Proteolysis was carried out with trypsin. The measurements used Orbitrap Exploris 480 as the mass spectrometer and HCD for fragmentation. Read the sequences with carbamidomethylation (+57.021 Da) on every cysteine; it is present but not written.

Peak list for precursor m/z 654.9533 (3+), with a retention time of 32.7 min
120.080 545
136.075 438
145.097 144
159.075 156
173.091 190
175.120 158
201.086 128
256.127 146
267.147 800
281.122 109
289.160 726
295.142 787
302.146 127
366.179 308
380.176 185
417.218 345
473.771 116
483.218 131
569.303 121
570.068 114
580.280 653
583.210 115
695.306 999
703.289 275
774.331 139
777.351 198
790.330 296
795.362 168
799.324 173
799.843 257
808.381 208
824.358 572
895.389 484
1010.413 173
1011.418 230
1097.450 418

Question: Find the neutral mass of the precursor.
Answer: The neutral mass is 1961.838 Da, from (m/z − 1.00728) × 3.

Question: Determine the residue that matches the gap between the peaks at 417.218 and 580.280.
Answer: Difference 163.062, in line with tyrosine (Y) (residue mass 163.063).

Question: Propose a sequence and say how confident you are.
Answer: FFAPGTSSASDAEDYQGGR
Est. probability: 0.99
Competing matches: none

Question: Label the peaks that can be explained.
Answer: 120.080 F immonium, 136.075 Y immonium, 159.075 internal GT, 173.091 internal AE-CO, 175.120 y_1, 201.086 internal AE, 256.127 internal PGT, 267.147 a_2, 289.160 y_3, 295.142 b_2, 366.179 b_3, 417.218 y_4, 580.280 y_5, 695.306 y_6, 777.351 b_8-H2O, 790.330 y_16-H2O++, 795.362 b_8, 895.389 y_8, 1010.413 y_9, 1097.450 y_10

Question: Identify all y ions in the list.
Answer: y1, y3, y4, y5, y6, y8, y9 and y10.

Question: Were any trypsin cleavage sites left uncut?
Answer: No, none.

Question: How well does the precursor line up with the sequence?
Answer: The calculated m/z comes out at 654.9537, for an error of -0.5 ppm.